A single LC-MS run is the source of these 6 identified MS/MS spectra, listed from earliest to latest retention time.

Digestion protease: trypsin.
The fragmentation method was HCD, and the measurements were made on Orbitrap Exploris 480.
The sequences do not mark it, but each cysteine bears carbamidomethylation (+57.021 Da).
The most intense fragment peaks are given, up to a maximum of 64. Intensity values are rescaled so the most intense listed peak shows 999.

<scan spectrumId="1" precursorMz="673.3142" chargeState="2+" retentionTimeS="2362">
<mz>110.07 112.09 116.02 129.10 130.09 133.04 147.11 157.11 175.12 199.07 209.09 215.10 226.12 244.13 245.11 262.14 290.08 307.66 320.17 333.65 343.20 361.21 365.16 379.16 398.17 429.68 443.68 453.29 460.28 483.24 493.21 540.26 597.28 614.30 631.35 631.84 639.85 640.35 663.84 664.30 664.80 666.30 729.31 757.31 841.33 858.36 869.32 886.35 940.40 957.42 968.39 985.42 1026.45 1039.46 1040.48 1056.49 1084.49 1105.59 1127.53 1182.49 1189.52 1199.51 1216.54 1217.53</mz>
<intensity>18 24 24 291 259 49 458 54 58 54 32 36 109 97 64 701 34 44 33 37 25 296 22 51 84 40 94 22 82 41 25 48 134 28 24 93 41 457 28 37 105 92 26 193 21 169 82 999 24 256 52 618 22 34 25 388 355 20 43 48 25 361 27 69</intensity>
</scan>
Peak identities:
- y1 +K, 147.11
- y2 +D, 262.14
- y3 +V, 361.21
- y4 +V, 460.28
- y9, 1026.45
- y10 +Y, 1189.52
- b2 +RY, 320.17
- b3 +Y, 483.24
- b4 +G, 540.26
- b5 +G, 597.28
- b6 +C, 757.31
- b6 2+, 379.16
- b7 +E, 886.35
- b7 2+, 443.68
- b8 +V, 985.42
- b8 2+, 493.21
- b9 +V, 1084.49
- b10 +D, 1199.51
- y1-H2O, 129.10
- y1-NH3, 130.09
- y2-H2O, 244.13
- y2-NH3, 245.11
- y3-H2O, 343.20
- b7-NH3, 869.32
- b8-NH3, 968.39
- b10-NH3, 1182.49
- a6, 729.31
- a7, 858.36
- a8, 957.42
- a9, 1056.49
- prec-NH3 2+, 664.80
- int VD, 215.10
- int CE, 290.08
- imm R-NH3, 112.09
- imm C(cam), 133.04
Hits: {"RYYGGCEVVDK": "confident, 99%"}

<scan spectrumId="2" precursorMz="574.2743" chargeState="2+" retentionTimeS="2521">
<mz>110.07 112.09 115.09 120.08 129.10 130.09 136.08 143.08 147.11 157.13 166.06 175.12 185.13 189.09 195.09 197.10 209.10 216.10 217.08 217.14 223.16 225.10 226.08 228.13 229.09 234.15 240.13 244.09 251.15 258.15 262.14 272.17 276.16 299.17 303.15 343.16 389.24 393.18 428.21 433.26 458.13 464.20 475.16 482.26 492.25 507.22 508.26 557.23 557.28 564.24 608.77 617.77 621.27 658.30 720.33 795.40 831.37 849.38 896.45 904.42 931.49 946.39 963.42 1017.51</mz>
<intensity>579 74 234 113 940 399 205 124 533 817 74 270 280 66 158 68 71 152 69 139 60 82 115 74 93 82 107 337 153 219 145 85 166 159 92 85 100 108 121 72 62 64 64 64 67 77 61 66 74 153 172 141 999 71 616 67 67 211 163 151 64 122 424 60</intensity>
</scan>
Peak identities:
- y1 +K, 147.11
- y2 +D, 262.14
- y3 +M, 393.18
- y4 +N, 507.22
- y5 +G, 564.24
- y6 +G, 621.27
- y7 +V, 720.33
- y8 +E, 849.38
- y9 +N, 963.42
- b2 +AL, 185.13
- b3 +N, 299.17
- b4 +E, 428.21
- y1-H2O, 129.10
- y1-NH3, 130.09
- y8-H2O, 831.37
- y9-NH3, 946.39
- a2, 157.13
- int NE-CO, 216.10
- int NE-H2O, 226.08
- int LN, 228.13
- int GGN, 229.09
- int NE, 244.09
- int NEV, 343.16
Hits: {"ALNEVGGNMDK": "confident, 99%"}

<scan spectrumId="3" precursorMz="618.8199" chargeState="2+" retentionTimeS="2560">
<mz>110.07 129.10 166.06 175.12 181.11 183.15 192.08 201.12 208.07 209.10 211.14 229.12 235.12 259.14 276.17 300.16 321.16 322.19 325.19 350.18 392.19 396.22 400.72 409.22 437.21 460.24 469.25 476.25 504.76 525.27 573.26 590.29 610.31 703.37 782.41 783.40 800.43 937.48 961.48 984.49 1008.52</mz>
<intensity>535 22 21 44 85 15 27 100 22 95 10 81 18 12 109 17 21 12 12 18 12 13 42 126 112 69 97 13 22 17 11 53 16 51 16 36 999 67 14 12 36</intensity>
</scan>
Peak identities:
- y1 +R, 175.12
- y2 +T, 276.17
- y4 +AE, 476.25
- y5 +N, 590.29
- y6 +I, 703.37
- y7 +P, 800.43
- y7 2+, 400.72
- y8 +H, 937.48
- y8 2+, 469.25
- y9 +A, 1008.52
- y9 2+, 504.76
- b2 +DI, 229.12
- b3 +A, 300.16
- b4 +H, 437.21
- b9, 961.48
- y2-NH3, 259.14
- y5-NH3, 573.26
- y7-H2O, 782.41
- y7-NH3, 783.40
- y8-H2O 2+, 460.24
- a2, 201.12
- a4, 409.22
- prec-NH3 2+, 610.31
- int AH-CO, 181.11
- int PI-CO, 183.15
- int AH, 209.10
- int PI, 211.14
- int HP, 235.12
- int IAH, 322.19
- int PIN, 325.19
- int PINA, 396.22
- int PINAE, 525.27
- imm H, 110.07
Hits: {"DIAHPINAETR": "confident, 99%"}

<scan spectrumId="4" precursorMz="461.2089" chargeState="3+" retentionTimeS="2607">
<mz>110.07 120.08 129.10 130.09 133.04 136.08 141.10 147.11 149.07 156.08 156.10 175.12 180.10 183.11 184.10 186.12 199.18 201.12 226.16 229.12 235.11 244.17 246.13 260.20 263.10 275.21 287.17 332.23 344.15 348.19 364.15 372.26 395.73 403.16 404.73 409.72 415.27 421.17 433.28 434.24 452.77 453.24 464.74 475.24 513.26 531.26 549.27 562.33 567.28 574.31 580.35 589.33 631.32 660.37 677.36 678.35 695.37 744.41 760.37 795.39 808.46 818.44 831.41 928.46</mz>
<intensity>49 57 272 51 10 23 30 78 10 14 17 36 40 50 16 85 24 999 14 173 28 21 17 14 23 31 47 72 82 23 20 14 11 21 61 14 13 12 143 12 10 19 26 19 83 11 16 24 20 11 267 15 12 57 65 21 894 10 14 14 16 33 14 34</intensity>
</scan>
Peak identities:
- y1 +K, 147.11
- y2 +P, 244.17
- y3 +K, 372.26
- y1-H2O, 129.10
- y1-NH3, 130.09
- y2-H2O, 226.16
- imm C(cam), 133.04
Hits: {"MCLGCQEMKPK": "probable, 90%"}
Looks chimeric with: IIKPPAGEVYHR (3+), giving y1 175.12, y3 475.24, y4 574.31, y6 760.37, y7 831.41, y8 928.46

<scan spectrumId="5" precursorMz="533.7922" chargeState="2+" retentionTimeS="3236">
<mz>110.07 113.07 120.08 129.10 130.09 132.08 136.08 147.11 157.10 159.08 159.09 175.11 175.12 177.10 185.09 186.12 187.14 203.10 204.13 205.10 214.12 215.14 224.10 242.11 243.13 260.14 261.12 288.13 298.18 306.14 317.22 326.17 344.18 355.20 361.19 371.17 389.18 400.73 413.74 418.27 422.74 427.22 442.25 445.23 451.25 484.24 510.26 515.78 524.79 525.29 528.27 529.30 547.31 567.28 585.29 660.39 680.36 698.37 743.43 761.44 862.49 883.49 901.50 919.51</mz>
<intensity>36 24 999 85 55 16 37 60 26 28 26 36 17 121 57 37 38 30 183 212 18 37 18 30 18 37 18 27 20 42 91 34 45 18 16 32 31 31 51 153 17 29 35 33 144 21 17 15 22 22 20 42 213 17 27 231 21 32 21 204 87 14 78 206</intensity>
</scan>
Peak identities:
- y1 +K, 147.11
- y2 +G, 204.13
- y3 +L, 317.22
- y4 +T, 418.27
- y5 +E, 547.31
- y6 +I, 660.39
- y7 +T, 761.44
- y8 +T, 862.49
- y9 +G, 919.51
- b2 +FG, 205.10
- b3 +T, 306.14
- y1-H2O, 129.10
- y1-NH3, 130.09
- y2-H2O, 186.12
- y5-H2O, 529.30
- y7-H2O, 743.43
- y8-H2O 2+, 422.74
- y9-H2O, 901.50
- y9-H2O 2+, 451.25
- b3-H2O, 288.13
- b4-H2O, 389.18
- a2, 177.10
- prec-H2O 2+, 524.79
- int GT, 159.08
- int TT-CO, 175.11
- int TT-H2O, 185.09
- int TI-CO, 187.14
- int TT, 203.10
- int TI, 215.14
- int IE, 243.13
- int TIE-H2O, 326.17
- int TIE, 344.18
- int TTIE, 445.23
- imm F, 120.08
- prec-H2O 2+ 13C, 525.29
Hits: {"FGTTIETLGK": "confident, 99%"}

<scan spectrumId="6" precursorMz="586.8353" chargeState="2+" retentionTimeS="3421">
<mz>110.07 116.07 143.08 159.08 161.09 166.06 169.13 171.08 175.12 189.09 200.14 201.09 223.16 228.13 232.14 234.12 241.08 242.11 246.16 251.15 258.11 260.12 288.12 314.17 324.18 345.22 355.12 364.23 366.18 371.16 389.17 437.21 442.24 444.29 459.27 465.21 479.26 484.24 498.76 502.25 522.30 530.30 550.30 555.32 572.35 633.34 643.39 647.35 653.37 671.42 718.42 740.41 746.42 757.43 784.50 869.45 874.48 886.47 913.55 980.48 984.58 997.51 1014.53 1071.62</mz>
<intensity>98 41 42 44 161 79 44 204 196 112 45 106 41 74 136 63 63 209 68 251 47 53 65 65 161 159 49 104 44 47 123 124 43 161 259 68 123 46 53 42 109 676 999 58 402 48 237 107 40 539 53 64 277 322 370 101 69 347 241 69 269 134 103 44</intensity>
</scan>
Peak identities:
- y1 +R, 175.12
- y2 +G, 232.14
- y3 +I, 345.22
- y4 +V, 444.29
- y5 +Q, 572.35
- y6 +V, 671.42
- y7 +L, 784.50
- y8 +E, 913.55
- y9 +A, 984.58
- y10 +S, 1071.62
- b2 +TS, 189.09
- b3 +A, 260.12
- b4 +E, 389.17
- b5 +L, 502.25
- y5-NH3, 555.32
- b2-H2O, 171.08
- b3-H2O, 242.11
- b4-H2O, 371.16
- b5-H2O, 484.24
- a2, 161.09
- int SAE, 288.12
- int AEL, 314.17
Hits: {"TSAELVQVIGR": "confident, 99%"}
Looks chimeric with: IHLDAPVQENLANVAR (3+), giving y2 246.16, b2 251.15, b3 364.23, y4 459.27, b4 479.26, y5 530.30, b5 550.30, y6 643.39, b6 647.35, b7 746.42, y7 757.43, b8 874.48, y8 886.47, y9 1014.53